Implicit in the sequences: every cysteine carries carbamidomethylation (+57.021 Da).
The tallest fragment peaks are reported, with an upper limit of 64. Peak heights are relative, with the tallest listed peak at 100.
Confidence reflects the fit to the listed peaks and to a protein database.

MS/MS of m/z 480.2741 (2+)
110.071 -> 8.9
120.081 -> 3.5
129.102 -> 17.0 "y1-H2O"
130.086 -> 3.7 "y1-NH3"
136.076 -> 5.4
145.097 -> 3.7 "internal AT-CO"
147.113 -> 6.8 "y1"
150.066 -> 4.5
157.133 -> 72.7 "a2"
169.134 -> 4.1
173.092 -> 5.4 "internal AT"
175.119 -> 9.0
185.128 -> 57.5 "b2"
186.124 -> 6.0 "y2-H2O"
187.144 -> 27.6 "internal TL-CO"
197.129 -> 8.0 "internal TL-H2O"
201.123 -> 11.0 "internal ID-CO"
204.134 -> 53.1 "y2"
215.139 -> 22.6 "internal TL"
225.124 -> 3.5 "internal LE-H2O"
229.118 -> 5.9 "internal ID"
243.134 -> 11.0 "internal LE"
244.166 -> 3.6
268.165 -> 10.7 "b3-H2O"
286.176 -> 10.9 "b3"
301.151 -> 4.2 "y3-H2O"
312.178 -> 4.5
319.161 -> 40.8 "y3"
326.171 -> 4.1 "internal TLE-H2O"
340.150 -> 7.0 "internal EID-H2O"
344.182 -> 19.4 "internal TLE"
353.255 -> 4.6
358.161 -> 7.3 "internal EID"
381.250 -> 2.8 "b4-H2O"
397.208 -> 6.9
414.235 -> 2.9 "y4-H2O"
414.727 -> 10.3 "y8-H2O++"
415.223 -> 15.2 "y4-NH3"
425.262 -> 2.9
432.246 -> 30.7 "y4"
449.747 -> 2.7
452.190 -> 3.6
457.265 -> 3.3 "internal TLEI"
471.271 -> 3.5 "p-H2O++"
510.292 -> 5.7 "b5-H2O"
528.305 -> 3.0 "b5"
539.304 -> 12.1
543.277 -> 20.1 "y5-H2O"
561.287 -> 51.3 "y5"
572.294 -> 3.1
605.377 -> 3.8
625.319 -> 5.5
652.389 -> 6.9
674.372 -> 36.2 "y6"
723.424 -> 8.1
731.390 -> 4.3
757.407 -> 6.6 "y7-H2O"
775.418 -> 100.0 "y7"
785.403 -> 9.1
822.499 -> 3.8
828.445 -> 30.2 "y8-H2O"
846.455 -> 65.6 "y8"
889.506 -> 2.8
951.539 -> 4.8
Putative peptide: IATLEIDGK
Posterior probability: 99%
PTMs: none
Mass error: +0.1 ppm
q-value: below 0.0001
Organism: Flavobacterium johnsoniae
Measured neutral mass: 958.534 Da
Residues the ladder does not order: none

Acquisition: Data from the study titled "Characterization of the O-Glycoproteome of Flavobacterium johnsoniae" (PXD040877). The sample originates from Flavobacterium johnsoniae UW101. Recorded for this sample: strain: UW101; extract: SDS-PAGE gel bands, trypsin digest. The protease here was trypsin. What were the spectra measured on? Orbitrap Fusion Lumos.